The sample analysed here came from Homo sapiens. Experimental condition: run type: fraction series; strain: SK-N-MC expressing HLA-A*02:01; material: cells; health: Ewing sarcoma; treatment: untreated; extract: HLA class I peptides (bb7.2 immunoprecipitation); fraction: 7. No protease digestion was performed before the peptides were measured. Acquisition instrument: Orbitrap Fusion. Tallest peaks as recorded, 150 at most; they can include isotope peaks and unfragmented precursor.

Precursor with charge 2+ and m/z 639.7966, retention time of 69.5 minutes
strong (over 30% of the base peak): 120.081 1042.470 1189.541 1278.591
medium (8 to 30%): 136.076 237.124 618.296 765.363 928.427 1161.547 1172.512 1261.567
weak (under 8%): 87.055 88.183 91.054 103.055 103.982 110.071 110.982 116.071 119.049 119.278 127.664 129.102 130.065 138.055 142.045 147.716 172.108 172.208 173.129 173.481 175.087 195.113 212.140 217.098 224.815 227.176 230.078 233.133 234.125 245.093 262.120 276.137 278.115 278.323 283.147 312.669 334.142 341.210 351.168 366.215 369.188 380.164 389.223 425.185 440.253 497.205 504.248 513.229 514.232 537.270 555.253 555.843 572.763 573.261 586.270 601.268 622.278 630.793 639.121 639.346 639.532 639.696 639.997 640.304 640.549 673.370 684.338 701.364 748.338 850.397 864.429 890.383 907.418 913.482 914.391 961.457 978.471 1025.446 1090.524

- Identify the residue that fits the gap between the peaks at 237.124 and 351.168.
  The peaks are 114.044 apart, matching asparagine (N) with residue mass 114.043.

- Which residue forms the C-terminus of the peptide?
  A, that is, alanine.

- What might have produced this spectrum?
  KM[+15.9949]LDNFYNFA [0.99]

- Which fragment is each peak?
  - y2, 237.124
- y3, 351.168
- b2, 276.137
- b3, 389.223
- b4, 504.248
- b5, 618.296
- b6, 765.363
- b7, 928.427
- b8, 1042.470
- b9, 1189.541
- y3-NH3, 334.142
- y4-NH3, 497.205
- b2-CH4SO, 212.140
- b4-CH4SO, 440.253
- b5-NH3, 601.268
- b6-CH4SO, 701.364
- b6-NH3, 748.338
- b7-CH4SO, 864.429
- b8-CH4SO, 978.471
- b8-NH3, 1025.446
- b8-NH3 2+, 513.229
- b9-NH3, 1172.512
- b9-H2O 2+, 586.270
- a9, 1161.547
- precursor-H2O 2+, 630.793
- precursor, 1278.591
- internal DN, 230.078
- internal NF-CO, 234.125
- internal NF, 262.120
- internal YN, 278.115
- internal NFY, 425.185
- imm N, 87.055
- imm F, 120.081
- imm Y, 136.076

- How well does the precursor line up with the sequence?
  Compared with the calculated m/z (639.7948), the error amounts to +2.8 ppm.

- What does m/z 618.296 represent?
  At m/z 618.296 the ion is b5, which denotes the first 5 residues (KMLDN), charge 1+.